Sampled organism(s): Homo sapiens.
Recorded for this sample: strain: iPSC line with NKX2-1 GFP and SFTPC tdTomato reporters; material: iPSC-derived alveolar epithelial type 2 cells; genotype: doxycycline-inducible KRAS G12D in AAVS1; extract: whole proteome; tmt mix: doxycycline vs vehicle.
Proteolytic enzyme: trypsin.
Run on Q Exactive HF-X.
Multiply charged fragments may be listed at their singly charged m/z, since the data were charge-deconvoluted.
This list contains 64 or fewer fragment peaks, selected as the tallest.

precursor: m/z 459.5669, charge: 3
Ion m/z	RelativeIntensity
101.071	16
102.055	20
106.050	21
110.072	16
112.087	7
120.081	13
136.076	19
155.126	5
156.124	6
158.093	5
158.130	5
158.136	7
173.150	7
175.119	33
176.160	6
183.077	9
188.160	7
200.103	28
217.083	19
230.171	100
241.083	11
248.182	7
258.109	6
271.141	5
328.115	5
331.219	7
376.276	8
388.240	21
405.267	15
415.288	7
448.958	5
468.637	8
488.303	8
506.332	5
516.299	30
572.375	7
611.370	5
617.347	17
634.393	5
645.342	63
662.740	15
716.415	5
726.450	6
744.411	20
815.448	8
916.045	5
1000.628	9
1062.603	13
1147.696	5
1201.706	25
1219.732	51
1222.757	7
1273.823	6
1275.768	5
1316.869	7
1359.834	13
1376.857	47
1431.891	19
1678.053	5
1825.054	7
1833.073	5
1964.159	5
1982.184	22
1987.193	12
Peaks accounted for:
106.050 → y_1
331.219 → b_1
388.240 → b_2
516.299 → b_3
645.342 → b_4
744.411 → b_5
815.448 → b_6
217.083 → y_2-H2O
488.303 → a_3
617.347 → a_4
716.415 → a_5
271.141 → internal AQA
101.071 → immonium Q
102.055 → immonium E
230.171 → tag ion
ID: [+229.1629]-TGQEVAQAQES (prob. 99%)
Mods: a TMT 6/10/11-plex tag on the N-terminus | Elemental formula: C53[13C]4H94N15[15N]O23 | Calculated mass: 1375.6782 Da | Precursor mass error: +0.5 ppm | Bonds covered: 7 of 10 | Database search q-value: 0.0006 | Protein's organism: Homo sapiens | Precursor neutral mass: 1375.679 Da | Residues the ladder does not order: Q7-E10